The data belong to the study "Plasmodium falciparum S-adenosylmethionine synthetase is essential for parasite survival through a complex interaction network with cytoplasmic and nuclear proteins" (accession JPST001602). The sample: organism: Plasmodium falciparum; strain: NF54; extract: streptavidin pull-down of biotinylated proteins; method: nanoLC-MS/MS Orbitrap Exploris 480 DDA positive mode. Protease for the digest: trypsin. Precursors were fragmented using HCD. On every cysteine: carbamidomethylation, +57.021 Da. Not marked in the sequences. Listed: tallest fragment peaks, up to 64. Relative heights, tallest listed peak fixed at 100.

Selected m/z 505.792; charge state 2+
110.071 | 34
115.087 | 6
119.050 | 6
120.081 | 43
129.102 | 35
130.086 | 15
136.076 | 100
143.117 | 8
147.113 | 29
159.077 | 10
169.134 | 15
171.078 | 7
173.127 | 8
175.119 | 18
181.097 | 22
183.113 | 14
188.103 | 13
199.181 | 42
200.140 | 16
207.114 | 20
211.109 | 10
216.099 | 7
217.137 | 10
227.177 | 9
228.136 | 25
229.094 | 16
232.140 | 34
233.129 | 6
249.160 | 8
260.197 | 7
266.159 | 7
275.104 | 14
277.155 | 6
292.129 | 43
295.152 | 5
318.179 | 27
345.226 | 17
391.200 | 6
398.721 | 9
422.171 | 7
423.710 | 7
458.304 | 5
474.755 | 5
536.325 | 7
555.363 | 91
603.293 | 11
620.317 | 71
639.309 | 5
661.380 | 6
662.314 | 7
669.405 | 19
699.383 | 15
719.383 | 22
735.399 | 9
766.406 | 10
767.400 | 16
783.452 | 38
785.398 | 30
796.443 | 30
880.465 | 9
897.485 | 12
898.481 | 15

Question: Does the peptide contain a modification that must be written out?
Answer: No, there is none to report.

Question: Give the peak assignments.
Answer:
- 175.119: y1 +R
- 232.140: y2 +G
- 345.226: y3 +I
- 458.304: y4 +L
- 555.363: y5 +P
- 669.405: y6 +N
- 783.452: y7 +N
- 897.485: y8 +N
- 228.136: b2 +LN
- 766.406: y7-NH3
- 880.465: y8-NH3
- 211.109: b2-NH3
- 200.140: a2

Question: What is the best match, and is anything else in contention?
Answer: LNNNPLIGR 99%

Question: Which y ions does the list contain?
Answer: y1, y2, y3, y4, y5, y6, y7 and y8.

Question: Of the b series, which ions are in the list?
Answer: b2.

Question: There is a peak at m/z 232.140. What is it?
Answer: m/z 232.140 = y2; the last 2 residues (GR), charge 1+.

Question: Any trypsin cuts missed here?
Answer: There are none.